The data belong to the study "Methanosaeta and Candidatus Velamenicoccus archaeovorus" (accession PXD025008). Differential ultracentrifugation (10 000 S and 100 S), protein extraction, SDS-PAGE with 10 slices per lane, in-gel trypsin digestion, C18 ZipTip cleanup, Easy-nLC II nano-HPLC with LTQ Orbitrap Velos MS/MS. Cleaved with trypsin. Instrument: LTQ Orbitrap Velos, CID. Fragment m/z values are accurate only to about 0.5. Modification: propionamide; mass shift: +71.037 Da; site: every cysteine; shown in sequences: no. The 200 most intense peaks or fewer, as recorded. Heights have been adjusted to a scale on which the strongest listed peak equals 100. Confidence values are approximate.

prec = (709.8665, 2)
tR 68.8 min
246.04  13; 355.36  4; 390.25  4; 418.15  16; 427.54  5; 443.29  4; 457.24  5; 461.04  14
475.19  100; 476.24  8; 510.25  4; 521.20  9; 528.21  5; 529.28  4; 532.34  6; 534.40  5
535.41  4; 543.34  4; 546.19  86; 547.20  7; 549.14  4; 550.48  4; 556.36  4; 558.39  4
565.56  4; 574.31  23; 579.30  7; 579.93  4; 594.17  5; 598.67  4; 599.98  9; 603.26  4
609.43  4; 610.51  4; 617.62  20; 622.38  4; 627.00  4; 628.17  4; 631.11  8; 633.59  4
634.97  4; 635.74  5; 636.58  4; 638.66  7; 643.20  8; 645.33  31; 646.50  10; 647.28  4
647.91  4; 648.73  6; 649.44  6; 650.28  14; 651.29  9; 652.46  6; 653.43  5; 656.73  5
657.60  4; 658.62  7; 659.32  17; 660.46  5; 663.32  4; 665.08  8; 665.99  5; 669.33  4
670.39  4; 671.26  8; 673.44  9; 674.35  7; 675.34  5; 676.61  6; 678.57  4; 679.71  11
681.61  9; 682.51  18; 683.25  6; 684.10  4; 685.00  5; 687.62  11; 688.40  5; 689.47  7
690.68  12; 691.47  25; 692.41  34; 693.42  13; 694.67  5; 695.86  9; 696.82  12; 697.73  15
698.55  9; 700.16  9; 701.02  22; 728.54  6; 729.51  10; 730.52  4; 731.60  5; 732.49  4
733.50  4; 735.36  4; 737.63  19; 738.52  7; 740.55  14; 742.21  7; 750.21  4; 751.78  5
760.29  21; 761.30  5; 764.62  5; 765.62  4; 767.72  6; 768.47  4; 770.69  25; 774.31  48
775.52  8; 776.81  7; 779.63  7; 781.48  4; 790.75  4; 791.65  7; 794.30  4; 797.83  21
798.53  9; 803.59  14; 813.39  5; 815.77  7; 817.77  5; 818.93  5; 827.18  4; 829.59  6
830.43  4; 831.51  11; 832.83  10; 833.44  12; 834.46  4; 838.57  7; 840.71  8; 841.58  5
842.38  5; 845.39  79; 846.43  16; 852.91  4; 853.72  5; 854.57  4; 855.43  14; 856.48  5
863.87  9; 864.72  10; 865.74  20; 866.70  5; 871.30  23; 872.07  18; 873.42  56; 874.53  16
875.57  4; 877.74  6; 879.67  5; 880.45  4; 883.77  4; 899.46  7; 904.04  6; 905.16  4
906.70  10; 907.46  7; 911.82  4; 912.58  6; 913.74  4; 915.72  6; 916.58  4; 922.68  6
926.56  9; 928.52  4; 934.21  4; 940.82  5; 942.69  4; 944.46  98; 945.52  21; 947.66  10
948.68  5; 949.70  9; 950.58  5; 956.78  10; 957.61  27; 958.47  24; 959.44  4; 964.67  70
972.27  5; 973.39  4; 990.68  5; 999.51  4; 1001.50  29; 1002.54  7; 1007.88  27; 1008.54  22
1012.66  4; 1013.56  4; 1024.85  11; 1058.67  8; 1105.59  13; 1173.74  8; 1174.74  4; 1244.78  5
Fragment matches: y2 +AR (246.04), y4 +GD (418.15), y5 +G (475.19), y6 +A (546.19), y7 +I (659.32), y8 +D (774.31), y9 +A (845.39), y10 +L (958.47), y11 +F (1105.59), b5 (574.31), b6 +A (645.33), b7 +D (760.29), b8 +I (873.42), b9 +A (944.46), b10 +G (1001.50), y6-H2O (528.21), b4-H2O (443.29), b5-H2O (556.36), b8-H2O (855.43), b9-H2O (926.56), parent-H2O²⁺ (701.02), y5 13C (476.24), y6 13C (547.20), b6 13C (646.50), y7 13C (660.46), b7 13C (761.30), y9 13C (846.43), b8-H2O 13C (856.48), b8 13C (874.53), b9 13C (945.52), y10 13C (959.44), b10 13C (1002.54)
Best hit: ALEFLADIAGGDAR
Assignment confidence: high, 99%
Alternative assignments: none found
Modified residues: none | Formula: C62H99N17O21 | Calculated monoisotopic mass: 1417.7201 Da | Error: -1.2 ppm | Explained intensity: 38% | Backbone bonds with an ion: 9 of 13 | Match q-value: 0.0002 | Observed mass: 1417.718 Da | Residues the ladder does not order: A1-E3, G11-D12, A13-R14